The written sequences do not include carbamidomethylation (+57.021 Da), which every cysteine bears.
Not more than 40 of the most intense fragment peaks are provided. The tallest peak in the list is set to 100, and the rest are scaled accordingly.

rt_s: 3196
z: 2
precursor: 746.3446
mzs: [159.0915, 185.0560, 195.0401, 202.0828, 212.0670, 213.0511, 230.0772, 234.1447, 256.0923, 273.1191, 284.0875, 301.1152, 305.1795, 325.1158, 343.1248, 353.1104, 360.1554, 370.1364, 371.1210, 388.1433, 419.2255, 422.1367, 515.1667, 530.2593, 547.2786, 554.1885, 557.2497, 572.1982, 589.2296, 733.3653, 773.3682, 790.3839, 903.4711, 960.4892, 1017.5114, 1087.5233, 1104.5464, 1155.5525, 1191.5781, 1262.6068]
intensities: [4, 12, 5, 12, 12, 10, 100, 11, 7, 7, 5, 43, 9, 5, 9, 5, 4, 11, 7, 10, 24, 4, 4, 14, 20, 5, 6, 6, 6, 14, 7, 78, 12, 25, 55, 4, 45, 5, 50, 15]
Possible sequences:
1) DNASSGGIGWQNASK (confidence 0.99)
PTMs: none; Elemental formula: C61H94N20O24; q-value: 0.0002; Organism: Ramazzottius varieornatus; Order taken from the database: D1-N2, S14-K15
Peak assignments:
  234.1447 y2
  305.1795 y3
  419.2255 y4
  547.2786 y5
  733.3653 y6
  790.3839 y7
  903.4711 y8
  960.4892 y9
  1017.5114 y10
  1104.5464 y11
  1191.5781 y12
  1262.6068 y13
  230.0772 b2
  301.1152 b3
  388.1433 b4
  589.2296 b7
  530.2593 y5-NH3
  773.3682 y7-NH3
  1087.5233 y11-NH3
  212.0670 b2-H2O
  213.0511 b2-NH3
  284.0875 b3-NH3
  370.1364 b4-H2O
  371.1210 b4-NH3
  515.1667 b6-NH3
  572.1982 b7-NH3
  202.0828 a2
  273.1191 a3
  159.0915 imm W

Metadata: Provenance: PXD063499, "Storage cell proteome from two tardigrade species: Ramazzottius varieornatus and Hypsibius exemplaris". The study covers Ramazzottius varieornatus and Hypsibius exemplaris. Protease: trypsin. Instrument: Orbitrap Exploris 480, HCD.